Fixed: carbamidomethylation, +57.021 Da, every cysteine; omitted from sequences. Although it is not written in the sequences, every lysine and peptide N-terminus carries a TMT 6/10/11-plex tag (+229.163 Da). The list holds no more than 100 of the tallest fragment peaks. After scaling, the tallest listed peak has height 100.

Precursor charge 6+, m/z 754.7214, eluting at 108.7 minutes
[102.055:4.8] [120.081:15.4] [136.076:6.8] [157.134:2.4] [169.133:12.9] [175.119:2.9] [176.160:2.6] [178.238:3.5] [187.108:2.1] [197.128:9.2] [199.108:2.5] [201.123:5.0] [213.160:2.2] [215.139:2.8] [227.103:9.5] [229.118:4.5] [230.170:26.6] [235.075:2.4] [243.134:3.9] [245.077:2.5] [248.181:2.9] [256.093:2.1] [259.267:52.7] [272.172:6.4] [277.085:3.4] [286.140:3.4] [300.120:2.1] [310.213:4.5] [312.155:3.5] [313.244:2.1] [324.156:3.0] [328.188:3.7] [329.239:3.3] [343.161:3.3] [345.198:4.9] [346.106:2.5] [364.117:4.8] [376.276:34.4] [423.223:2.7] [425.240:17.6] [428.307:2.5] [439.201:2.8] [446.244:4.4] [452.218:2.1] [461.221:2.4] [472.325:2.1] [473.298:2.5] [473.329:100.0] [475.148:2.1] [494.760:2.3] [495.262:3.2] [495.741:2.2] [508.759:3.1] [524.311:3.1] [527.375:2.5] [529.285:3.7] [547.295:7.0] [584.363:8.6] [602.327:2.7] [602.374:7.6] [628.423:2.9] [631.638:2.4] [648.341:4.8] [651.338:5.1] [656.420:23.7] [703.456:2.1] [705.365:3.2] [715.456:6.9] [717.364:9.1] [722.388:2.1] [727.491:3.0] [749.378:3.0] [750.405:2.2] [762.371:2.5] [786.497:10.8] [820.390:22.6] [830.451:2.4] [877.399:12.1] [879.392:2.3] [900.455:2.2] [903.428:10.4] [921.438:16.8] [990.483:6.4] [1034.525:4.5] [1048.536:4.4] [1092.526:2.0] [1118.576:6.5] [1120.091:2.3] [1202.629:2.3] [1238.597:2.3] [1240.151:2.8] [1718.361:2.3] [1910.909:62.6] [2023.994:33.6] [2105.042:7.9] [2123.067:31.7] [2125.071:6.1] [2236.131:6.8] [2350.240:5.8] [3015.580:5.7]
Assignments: y1 +K (376.276); y2 +P (473.329); y3 +E (602.374); y4 +I (715.456); y5 +A (786.497); b1 +D (345.198); b2 +T (446.244); b3 +T (547.295); b4 +T (648.341); b5 +G (705.365); b6 +D (820.390); b7 +T (921.438); b8 +L (1034.525); b13 (1910.909); b14 +L (2023.994); b15 +V (2123.067); b16 +I (2236.131); b16²⁺ (1118.576); y3-H2O (584.363); b3-H2O (529.285); b7-H2O (903.428); b15-H2O (2105.042); internal PV-CO (169.133); internal PV (197.128); internal PE-CO (199.108); internal DL-CO (201.123); internal LV (213.160); internal TL (215.139); internal PE (227.103); internal DL (229.118); internal SM(+15.99) (235.075); internal LE (243.134); internal DE (245.077); internal M(+15.99)E (277.085); internal DVA (286.140); internal PVI (310.213); internal PEP (324.156); internal DLV (328.188); internal ESM(+15.99)-H2O (346.106); internal ESM(+15.99) (364.117); internal PEPV (423.223); internal PVID (425.240); internal PVIDV (524.311); internal PEPVID (651.338); internal DEKD (717.364); internal CDEK (762.371); immonium E (102.055); immonium F (120.081); whole tag (230.170)
Proposed peptide: DTTTGDTLCDEKDLVILESM(+15.99)EFPEPVIDVAIEPK
P(correct): 0.90
Mods: oxidation on M20 | Molecular formula: C190[13C]12H327N40[15N]3O68S2 | Theoretical neutral mass: 4522.3207 Da | Share of listed intensity explained: 71% | Bonds covered: 17 of 33 | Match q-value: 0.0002 | Protein's organism: Bacillus subtilis | Measured neutral mass: 4522.285 Da | Residues whose order the peaks leave open: C9-D13, L17-V29

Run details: Taxonomy: Bacillus subtilis PY79. Recorded for this sample: strain: PY79; material: mature spores; extract: high pH reversed-phase peptide fraction; fraction: 2. The proteins underwent trypsin digestion. Mass spectrometer used: Orbitrap Fusion.